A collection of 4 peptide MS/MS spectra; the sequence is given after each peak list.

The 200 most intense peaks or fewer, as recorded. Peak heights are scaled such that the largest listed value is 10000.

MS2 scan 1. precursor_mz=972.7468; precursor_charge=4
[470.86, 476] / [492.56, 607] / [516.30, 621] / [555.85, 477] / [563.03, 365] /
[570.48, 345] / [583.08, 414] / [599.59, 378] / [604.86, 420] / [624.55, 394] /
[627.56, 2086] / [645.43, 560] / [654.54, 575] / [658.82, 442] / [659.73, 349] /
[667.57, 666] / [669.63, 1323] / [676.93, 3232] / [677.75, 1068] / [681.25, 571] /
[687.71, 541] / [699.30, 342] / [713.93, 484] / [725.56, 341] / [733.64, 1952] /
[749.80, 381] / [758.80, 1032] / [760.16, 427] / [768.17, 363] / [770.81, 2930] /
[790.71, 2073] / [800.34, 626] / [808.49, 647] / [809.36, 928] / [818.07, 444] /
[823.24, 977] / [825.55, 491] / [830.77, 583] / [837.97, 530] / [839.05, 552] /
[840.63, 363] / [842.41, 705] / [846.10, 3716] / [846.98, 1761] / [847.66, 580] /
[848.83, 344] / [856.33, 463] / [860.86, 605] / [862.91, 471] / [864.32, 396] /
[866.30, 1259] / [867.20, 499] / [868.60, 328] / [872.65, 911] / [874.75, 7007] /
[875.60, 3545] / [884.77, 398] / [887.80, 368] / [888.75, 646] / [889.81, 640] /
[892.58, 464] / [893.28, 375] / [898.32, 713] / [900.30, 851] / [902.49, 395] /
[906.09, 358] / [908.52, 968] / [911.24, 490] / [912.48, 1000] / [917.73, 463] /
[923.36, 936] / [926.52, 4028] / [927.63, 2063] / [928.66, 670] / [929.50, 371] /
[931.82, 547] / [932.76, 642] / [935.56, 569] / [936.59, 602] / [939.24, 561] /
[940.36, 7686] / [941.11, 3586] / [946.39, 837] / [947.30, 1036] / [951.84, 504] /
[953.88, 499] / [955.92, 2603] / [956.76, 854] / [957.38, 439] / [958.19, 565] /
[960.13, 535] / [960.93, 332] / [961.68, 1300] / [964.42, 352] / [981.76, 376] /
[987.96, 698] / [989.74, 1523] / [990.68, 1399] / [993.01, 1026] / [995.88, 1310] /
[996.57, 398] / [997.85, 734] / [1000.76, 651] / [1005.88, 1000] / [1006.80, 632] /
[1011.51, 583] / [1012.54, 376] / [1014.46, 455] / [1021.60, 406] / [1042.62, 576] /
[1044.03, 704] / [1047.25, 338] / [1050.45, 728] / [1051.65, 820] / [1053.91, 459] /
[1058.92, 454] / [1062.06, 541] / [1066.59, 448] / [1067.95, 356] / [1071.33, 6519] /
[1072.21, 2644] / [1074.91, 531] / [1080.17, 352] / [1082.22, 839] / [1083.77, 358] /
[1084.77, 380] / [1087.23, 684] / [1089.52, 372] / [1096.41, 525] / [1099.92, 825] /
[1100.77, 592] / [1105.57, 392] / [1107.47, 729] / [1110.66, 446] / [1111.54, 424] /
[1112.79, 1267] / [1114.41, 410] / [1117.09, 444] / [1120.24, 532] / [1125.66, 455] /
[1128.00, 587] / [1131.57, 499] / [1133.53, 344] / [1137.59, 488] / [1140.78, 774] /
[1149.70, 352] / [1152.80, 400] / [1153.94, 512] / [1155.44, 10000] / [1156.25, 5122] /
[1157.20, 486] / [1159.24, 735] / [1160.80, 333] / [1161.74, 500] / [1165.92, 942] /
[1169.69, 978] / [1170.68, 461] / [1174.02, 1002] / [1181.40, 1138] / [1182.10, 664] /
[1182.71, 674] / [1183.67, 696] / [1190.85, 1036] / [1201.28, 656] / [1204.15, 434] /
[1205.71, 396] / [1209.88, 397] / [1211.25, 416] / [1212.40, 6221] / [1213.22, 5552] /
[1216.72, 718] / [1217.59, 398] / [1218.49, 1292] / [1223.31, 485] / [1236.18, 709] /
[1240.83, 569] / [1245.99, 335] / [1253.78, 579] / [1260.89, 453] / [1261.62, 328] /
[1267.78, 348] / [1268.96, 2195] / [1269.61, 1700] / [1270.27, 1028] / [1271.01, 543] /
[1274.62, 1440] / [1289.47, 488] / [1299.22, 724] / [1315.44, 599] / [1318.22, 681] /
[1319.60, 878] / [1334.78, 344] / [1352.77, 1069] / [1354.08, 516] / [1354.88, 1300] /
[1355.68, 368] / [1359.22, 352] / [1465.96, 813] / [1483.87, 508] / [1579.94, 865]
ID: ELPDEDKIELAVINPAYVMGPVINGSMSTSSEVVKR (fairly high)
Modifications: none; Matched intensity: 33%; Precursor neutral mass: 3886.958 Da
Ion assignments: 627.56: b11++; 676.93: b12++; 699.30: b6+; 733.64: b13++; 790.71: b14++; 809.36: b7-H2O+; 846.10: y16++ or y24+++; 874.75: b16++ or y17++; 912.48: a8+; 923.36: b8-NH3+; 940.36: b8+ or y18++; 955.92: b17++; 989.74: y19++; 1005.88: b18++; 1071.33: y20++ or b19++; 1099.92: b20++; 1155.44: y22++; 1212.40: y23++; 1268.96: y24++; 1352.77: b12+; 1465.96: b13+ or y28-H2O++; 1579.94: b14+

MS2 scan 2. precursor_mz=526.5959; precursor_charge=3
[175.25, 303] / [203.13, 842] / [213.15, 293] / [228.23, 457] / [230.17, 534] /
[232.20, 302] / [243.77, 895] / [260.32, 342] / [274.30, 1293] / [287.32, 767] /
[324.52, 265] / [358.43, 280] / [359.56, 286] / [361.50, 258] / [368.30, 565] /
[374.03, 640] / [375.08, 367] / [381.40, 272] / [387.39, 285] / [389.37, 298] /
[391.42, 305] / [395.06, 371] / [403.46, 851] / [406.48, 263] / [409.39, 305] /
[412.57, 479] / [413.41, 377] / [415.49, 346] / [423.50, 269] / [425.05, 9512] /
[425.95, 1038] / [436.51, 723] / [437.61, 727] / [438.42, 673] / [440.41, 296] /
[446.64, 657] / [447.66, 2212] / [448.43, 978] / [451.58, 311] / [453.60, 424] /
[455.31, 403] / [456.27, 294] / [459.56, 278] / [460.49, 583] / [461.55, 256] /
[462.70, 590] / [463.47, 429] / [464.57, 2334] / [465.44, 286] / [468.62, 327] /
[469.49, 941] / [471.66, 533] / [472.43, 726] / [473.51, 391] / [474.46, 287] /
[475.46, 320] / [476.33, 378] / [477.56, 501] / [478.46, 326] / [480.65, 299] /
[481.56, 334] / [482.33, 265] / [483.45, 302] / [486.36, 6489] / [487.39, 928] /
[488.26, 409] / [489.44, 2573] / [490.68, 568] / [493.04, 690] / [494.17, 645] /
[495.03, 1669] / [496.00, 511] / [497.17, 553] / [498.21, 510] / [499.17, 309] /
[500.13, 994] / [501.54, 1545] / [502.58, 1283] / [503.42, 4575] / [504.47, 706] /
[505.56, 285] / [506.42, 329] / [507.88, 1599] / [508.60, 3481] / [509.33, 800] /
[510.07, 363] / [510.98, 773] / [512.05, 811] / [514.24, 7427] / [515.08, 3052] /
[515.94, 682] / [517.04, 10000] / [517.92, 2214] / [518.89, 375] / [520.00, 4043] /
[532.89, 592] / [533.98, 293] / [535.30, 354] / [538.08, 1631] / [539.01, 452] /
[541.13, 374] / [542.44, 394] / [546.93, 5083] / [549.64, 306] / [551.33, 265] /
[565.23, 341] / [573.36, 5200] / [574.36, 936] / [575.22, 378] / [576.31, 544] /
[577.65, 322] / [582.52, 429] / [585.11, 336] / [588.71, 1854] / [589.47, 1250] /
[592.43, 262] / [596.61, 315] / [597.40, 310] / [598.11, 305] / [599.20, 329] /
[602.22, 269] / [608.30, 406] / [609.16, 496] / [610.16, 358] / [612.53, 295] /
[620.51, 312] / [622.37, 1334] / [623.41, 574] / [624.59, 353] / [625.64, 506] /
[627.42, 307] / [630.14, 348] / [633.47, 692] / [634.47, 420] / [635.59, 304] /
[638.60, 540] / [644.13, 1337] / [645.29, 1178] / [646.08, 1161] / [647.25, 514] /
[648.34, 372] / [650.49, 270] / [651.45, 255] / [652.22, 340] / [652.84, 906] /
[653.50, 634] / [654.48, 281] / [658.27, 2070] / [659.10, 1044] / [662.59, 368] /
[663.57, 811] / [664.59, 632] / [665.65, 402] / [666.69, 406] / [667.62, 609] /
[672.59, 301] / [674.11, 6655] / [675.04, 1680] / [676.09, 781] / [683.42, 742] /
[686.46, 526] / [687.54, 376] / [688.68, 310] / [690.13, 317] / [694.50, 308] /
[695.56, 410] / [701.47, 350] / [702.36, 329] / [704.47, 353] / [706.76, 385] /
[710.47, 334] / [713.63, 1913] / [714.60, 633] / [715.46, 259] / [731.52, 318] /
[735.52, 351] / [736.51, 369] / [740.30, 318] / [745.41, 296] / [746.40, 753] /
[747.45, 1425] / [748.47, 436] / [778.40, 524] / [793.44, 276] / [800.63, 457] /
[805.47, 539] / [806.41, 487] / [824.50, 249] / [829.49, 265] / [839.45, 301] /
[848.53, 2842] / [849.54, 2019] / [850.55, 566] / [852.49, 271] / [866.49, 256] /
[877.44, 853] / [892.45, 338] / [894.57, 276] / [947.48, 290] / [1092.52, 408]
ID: VKDFC(+57.02)QNLSPDVR (high)
Modifications: carbamidomethylation on C5; Matched intensity: 17%; Precursor neutral mass: 1576.766 Da
Ion assignments: 228.23: b2+; 243.77: y4++; 274.30: y2+; 464.57: y8++; 486.36: y4+; 487.39: y4+ isotope; 503.42: b8++; 546.93: b9++; 573.36: y5+; 574.36: y5+ isotope; 652.84: b11++; 686.46: y6+; 778.40: b6+; 892.45: b7+; 1092.52: b9+

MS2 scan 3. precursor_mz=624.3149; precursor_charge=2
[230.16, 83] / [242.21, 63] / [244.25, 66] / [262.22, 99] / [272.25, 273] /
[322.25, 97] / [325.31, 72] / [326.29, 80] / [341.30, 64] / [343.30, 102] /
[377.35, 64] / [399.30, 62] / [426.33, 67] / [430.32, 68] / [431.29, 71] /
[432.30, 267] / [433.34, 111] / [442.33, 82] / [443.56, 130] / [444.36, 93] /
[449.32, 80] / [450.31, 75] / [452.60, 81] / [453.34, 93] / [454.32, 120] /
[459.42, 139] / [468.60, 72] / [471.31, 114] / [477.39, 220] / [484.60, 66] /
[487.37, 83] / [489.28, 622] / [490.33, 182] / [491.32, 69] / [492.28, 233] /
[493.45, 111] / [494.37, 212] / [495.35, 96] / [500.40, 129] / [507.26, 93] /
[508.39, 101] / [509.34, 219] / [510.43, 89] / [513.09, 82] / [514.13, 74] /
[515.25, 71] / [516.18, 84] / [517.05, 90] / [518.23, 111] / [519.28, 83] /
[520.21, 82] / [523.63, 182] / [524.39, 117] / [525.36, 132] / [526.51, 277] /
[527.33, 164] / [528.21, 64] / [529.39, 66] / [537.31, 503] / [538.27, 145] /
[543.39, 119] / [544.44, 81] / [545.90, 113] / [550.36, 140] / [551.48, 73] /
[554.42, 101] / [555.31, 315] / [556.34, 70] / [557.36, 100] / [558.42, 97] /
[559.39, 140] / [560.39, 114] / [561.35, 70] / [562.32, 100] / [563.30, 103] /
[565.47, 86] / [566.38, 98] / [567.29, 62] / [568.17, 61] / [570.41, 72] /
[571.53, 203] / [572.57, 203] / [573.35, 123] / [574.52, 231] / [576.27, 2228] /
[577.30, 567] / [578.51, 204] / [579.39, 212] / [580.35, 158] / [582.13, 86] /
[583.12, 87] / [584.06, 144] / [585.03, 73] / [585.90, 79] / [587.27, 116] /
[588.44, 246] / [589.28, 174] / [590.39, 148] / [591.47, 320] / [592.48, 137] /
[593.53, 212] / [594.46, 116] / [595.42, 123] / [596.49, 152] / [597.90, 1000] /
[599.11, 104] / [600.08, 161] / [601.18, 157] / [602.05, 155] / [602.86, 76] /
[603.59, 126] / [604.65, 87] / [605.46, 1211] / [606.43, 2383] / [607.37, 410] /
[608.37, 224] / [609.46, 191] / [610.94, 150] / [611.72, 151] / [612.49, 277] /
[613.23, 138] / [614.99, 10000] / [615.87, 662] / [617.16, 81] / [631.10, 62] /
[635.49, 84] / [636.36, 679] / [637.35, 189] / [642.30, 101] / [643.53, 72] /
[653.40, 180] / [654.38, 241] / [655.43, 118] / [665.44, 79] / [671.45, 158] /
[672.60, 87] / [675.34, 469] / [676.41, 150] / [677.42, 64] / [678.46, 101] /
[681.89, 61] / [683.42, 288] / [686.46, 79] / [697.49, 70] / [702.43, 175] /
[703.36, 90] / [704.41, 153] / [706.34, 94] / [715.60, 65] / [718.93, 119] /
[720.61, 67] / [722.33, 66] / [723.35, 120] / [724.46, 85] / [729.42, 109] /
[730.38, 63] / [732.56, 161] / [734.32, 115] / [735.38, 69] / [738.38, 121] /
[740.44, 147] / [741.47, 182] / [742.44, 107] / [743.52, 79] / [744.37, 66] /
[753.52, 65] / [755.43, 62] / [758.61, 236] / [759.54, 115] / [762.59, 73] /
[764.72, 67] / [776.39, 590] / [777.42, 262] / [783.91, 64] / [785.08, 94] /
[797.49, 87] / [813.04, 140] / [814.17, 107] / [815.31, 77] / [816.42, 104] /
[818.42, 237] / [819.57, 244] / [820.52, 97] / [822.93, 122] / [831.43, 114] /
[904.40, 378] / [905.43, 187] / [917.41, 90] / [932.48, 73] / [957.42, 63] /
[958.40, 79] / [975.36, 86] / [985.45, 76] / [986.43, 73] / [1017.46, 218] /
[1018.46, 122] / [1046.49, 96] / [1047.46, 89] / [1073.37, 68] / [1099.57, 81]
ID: QTIQTVSGC(+57.02)PR as its M+1 isotope (fairly high); else DNISVLEQSSR (very low)
More than one peptide fits the precursor and some of the fragments.
Modifications: carbamidomethylation on C9; Matched intensity: 40%; Precursor neutral mass: 1246.615 Da (M+1 peak)
Ion assignments (first sequence): 272.25: y2+; 432.30: y3+; 489.28: y4+; 490.33: y4+ isotope; 509.34: y9++; 555.31: b5-NH3+; 556.34: b5-NH3+ isotope; 576.27: y5+; 577.30: y5+ isotope; 614.99: precursor-H2O++; 654.38: b6-NH3+; 655.43: b6-NH3+ isotope; 675.34: y6+; 676.41: y6+ isotope; 776.39: y7+; 777.42: y7+ isotope; 904.40: y8+; 905.43: y8+ isotope; 1017.46: y9+; 1018.46: y9+ isotope

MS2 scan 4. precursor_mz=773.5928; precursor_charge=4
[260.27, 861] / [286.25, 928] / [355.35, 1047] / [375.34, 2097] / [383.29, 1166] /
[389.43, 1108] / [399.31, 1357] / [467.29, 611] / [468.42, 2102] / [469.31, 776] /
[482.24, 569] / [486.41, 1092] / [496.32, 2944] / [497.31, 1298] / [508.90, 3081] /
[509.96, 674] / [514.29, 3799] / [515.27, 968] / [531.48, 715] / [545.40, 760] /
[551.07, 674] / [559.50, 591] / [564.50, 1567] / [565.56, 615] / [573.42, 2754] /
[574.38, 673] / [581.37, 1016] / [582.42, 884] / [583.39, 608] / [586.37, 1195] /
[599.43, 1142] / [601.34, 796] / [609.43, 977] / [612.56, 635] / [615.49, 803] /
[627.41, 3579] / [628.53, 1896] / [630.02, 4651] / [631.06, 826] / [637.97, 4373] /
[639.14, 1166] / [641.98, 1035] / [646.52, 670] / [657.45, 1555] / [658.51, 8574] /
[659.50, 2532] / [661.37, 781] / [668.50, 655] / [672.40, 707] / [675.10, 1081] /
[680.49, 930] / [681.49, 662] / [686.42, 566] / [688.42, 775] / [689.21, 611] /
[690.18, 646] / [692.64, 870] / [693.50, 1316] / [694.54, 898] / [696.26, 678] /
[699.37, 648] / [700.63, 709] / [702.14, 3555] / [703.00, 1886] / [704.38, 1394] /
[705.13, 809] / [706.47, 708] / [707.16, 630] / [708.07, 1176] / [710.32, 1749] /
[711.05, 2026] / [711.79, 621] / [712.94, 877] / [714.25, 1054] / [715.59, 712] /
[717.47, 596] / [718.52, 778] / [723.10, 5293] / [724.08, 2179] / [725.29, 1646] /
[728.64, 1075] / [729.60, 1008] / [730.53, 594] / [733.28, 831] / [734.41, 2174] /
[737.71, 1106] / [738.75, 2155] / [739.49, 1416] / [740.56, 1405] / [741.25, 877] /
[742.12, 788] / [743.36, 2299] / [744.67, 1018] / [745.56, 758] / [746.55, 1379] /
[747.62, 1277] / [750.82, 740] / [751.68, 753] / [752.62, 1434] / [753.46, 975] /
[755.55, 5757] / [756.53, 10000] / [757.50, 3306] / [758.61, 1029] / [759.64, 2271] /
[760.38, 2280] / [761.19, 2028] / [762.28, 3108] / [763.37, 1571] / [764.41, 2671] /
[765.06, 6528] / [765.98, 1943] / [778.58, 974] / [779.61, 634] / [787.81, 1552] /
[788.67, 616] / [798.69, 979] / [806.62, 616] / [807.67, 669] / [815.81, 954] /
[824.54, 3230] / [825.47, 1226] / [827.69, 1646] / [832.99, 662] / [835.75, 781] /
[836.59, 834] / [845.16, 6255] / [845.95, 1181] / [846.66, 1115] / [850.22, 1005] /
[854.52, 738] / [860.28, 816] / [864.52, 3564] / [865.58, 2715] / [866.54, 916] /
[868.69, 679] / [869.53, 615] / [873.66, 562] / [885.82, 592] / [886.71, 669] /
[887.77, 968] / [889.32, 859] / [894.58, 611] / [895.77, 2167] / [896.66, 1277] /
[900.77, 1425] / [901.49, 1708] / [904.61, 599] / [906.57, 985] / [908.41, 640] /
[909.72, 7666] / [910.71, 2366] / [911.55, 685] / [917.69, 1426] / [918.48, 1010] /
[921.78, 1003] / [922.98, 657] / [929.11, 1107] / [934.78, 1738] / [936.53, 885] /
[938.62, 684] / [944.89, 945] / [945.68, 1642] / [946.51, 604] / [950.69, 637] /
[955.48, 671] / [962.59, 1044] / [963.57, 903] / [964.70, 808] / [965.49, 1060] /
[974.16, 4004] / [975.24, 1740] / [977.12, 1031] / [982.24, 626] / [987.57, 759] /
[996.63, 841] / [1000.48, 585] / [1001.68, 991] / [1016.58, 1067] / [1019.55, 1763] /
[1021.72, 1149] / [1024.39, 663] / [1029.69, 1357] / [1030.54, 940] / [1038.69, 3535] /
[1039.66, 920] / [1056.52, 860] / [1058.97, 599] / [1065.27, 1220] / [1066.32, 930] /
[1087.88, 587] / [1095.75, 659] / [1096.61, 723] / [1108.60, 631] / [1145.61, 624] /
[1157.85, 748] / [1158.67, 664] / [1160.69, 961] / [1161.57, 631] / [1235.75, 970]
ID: YKDHLDEDEEEDEWGTHVSPPSTFTK (high)
Modifications: none; Matched intensity: 21%; Precursor neutral mass: 3090.342 Da
Ion assignments: 496.32: y4+; 497.31: y4+ isotope; 508.90: b8++; 630.02: y12++; 637.97: b10++; 657.45: b5+; 680.49: y6+; 702.14: b11++; 723.10: y13++; 824.54: b13++; 845.16: y15++; 864.52: y8+; 901.49: b7+; 909.72: y16++; 974.16: y17++; 996.63: b16++; 1016.58: b8+; 1038.69: y18++; 1145.61: b9+; 1160.69: y20++

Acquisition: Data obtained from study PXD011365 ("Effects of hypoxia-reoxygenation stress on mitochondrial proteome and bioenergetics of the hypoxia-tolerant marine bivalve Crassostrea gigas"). Material from Magallana gigas was analysed. The digestion used trypsin. Low-resolution MS/MS; allow 0.5 m/z on fragment masses.